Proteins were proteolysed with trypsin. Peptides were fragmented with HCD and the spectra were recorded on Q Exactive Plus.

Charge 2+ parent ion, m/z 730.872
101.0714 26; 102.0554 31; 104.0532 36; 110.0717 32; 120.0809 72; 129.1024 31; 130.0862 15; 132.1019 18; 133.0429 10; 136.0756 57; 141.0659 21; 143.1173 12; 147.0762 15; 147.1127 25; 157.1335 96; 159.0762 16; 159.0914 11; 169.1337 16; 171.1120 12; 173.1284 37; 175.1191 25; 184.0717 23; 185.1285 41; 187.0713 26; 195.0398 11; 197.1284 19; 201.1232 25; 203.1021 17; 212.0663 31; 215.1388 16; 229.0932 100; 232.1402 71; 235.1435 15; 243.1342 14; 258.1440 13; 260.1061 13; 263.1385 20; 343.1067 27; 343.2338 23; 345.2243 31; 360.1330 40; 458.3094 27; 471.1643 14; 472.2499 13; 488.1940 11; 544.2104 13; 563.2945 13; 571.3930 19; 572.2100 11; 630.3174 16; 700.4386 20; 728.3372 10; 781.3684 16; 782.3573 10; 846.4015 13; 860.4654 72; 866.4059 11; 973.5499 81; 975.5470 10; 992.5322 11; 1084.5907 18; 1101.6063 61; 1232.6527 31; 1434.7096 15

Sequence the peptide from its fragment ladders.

A precursor at m/z 730.872 with charge 2+ means a neutral mass of 1459.729 Da.

Start at 19.018 (water plus a proton) and follow the y series from the C-terminus:
y1 175.1191: +156.1013 = R
y2 232.1402: +57.0211 = G
y3 345.2243: +113.0841 = L/I
y4 458.3094: +113.0851 = L/I
y5 571.3930: +113.0836 = L/I
y6 700.4386: +129.0456 = E
y7 860.4654: +160.0268 = C(+57.02)
y8 973.5499: +113.0845 = L/I
y9 1101.6063: +128.0564 = Q
y10 1232.6527: +131.0464 = M
From the final y ion to the full peptide (MH+): 228.08 = a gap consistent with M + P, or N + N

We read the b series from the N-terminus, starting from a proton (1.007):
b2 229.0932: +228.0859 = a gap consistent with M + P, or N + N
b3 360.1330: +131.0398 = M
b4 488.1940: +128.0610 = Q

These steps get as far as <228.0859>MQLC[Carbamidomethyl]ELLLGR, leaving the gaps open. L is written for L/I.

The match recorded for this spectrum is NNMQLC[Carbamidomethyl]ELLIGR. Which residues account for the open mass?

228.0859 = NN (calculated 228.086)
Total: 1459.728 Da calculated, 1459.729 Da from the precursor.

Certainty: 0.99
Labelled peaks:
229.0932 b2
973.5499 y8
860.4654 y7
232.1402 y2
1101.6063 y9
360.1330 b3
104.0532 imm. M
102.0554 imm. E
1232.6527 y10
345.2243 y3
212.0663 b2-NH3
343.1067 b3-NH3
458.3094 y4
101.0714 imm. Q
175.1191 y1
700.4386 y6
571.3930 y5
1084.5907 y9-NH3
215.1388 internal EL-CO
243.1342 internal EL
471.1643 b4-NH3
260.1061 internal MQ
171.1120 internal IG
143.1173 internal IG-CO
488.1940 b4
133.0429 imm. C(cam)